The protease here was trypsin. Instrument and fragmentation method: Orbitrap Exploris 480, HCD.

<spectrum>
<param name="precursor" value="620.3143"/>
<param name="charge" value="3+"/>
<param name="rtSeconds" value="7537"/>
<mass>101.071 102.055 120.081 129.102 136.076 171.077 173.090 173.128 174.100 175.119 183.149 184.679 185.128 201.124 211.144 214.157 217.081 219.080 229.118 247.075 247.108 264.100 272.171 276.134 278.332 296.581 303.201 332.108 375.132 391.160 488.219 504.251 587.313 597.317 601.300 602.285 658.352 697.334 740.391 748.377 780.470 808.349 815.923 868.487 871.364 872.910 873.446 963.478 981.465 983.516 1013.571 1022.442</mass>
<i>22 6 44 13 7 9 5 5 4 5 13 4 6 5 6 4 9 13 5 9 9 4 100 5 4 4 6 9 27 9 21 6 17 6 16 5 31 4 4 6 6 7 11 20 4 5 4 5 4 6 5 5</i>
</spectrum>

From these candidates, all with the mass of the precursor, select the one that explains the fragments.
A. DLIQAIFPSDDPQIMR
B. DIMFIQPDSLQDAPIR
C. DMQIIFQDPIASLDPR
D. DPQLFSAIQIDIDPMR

The peptide is DMQIIFQDPIASLDPR (C). Number of matched b and y ions: 3 for A, 4 for B, 11 for C and 2 for D.

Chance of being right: 99%
Ions assigned:
y1	175.119
y2	272.171
y5	587.313
y6	658.352
y8	868.487
y9	983.516
b2	247.075
b3	375.132
b4	488.219
b5	601.300
b6	748.377
a2	219.080
int(SL-CO)	173.128
int(PI-CO)	183.149
int(IA)	185.128
int(SL)	201.124
int(PI)	211.144
int(LD)	229.118
int(FQ)	276.134
int(FQD)	391.160
immonium Q	101.071
immonium F	120.081